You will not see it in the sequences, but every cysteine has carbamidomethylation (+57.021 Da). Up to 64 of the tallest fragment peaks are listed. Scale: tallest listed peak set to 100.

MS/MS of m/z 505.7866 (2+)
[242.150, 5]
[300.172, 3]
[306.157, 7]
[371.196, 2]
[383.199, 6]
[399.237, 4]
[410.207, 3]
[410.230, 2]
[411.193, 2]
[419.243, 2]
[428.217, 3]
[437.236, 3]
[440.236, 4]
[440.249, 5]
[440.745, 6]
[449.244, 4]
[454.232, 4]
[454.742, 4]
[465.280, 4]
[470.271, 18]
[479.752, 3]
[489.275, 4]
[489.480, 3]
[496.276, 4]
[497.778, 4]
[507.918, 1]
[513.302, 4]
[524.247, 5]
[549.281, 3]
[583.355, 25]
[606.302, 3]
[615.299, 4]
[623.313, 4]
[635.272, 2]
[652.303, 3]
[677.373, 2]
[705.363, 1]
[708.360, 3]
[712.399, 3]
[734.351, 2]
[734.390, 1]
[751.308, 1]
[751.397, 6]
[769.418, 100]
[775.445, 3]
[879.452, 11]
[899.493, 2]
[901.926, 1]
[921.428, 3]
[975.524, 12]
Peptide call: LQGEIAH[+15.9949]VK (prob. 85%); alternatively something unlisted (prob. 15%)
Formula: C44H75N13O14
Theoretical neutral mass: 1009.5556 Da
Mass error: +3.0 ppm
Explained intensity: 57%
Bond coverage: 7 of 8
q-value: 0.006
Taxon: Homo sapiens
Order not shown by the fragments: V8-K9
Fragment annotation:
[242.150, 5] (b2)
[300.172, 3] (n/a)
[306.157, 7] (n/a)
[371.196, 2] (n/a)
[383.199, 6] (b7++)
[399.237, 4] (y3)
[410.207, 3] (b4-H2O)
[410.230, 2] (n/a)
[411.193, 2] (b4-NH3)
[419.243, 2] (n/a)
[428.217, 3] (b4)
[437.236, 3] (n/a)
[440.236, 4] (y8-H2O++)
[440.249, 5] (n/a)
[440.745, 6] (n/a)
[449.244, 4] (y8++)
[454.232, 4] (n/a)
[454.742, 4] (n/a)
[465.280, 4] (n/a)
[470.271, 18] (y4)
[479.752, 3] (n/a)
[489.275, 4] (n/a)
[489.480, 3] (n/a)
[496.276, 4] (n/a)
[497.778, 4] (n/a)
[507.918, 1] (n/a)
[513.302, 4] (n/a)
[524.247, 5] (n/a)
[549.281, 3] (n/a)
[583.355, 25] (y5)
[606.302, 3] (n/a)
[615.299, 4] (n/a)
[623.313, 4] (n/a)
[635.272, 2] (n/a)
[652.303, 3] (n/a)
[677.373, 2] (n/a)
[705.363, 1] (n/a)
[708.360, 3] (n/a)
[712.399, 3] (y6)
[734.351, 2] (n/a)
[734.390, 1] (n/a)
[751.308, 1] (n/a)
[751.397, 6] (n/a)
[769.418, 100] (y7)
[775.445, 3] (n/a)
[879.452, 11] (n/a)
[899.493, 2] (n/a)
[901.926, 1] (n/a)
[921.428, 3] (n/a)
[975.524, 12] (n/a)

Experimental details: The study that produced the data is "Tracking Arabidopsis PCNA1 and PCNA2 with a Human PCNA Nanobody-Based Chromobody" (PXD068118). The analysed material came from Arabidopsis thaliana. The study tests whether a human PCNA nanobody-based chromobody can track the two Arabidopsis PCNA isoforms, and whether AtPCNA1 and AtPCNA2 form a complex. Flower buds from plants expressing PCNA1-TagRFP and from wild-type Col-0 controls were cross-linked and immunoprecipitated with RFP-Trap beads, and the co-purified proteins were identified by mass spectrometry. Sample conditions: material: flower buds; genotype: pPCNA1-PCNA1-TagRFP expressing; treatment: pull-down with RFP-Trap; extract: formaldehyde cross-linked RFP-Trap immunoprecipitate. Protease for the digest: trypsin. Mass spectrometer used: timsTOF Pro 2.